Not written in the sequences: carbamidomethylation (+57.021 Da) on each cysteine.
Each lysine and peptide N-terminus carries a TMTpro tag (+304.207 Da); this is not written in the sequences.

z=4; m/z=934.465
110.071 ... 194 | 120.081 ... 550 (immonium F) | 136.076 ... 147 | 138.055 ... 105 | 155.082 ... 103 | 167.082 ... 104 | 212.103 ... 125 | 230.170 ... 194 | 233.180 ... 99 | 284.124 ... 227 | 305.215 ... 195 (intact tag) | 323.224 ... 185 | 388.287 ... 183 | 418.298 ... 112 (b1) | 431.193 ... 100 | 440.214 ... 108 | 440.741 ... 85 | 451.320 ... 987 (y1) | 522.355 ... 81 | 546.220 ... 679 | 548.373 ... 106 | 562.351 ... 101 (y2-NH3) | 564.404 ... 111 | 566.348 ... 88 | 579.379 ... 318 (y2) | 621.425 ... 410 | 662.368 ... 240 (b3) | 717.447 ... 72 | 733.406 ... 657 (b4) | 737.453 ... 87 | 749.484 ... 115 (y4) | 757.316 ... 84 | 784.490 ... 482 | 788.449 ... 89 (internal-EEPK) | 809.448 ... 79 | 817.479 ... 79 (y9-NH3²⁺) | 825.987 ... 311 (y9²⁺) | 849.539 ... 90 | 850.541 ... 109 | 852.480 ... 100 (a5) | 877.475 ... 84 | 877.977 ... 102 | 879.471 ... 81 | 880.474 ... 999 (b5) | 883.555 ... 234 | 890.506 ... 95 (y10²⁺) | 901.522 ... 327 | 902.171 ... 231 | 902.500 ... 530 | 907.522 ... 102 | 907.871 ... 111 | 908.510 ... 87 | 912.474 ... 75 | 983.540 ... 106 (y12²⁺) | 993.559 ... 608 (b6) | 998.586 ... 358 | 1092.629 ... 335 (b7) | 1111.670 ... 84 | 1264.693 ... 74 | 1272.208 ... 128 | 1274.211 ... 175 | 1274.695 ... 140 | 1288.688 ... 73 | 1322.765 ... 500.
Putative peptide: LEDAFIVIS(+79.97)DS(+79.97)DGEEPKEENGLQK
Chance of being right: 0.99
Modifications: phosphorylation on S9 and phosphorylation on S11; Formula: C138[13C]21H257N31[15N]6O60P2; Calculated mass: 3733.8198 Da; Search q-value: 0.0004; Source protein: BRCA1-A complex subunit RAP80 (UIMC1, Q96RL1); Protein positions: 36-59; Species: Homo sapiens; Order not shown by the fragments: E2-D3, I8-D12, G13-E14, P16-N20, G21-L22

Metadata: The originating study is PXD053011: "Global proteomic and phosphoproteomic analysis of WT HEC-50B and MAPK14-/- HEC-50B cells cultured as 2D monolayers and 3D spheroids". Source species: Homo sapiens. Recorded for this sample: strain: HEC-50B; material: cells; time: 12 days culture; extract: phosphopeptides (Fe-NTA enrichment); mixed conditions: wild type and MAPK14 knockout, 2D monolayer and 3D spheroid; fraction: 2. Proteolysis was carried out with trypsin. Acquired on Orbitrap Exploris 480 with HCD.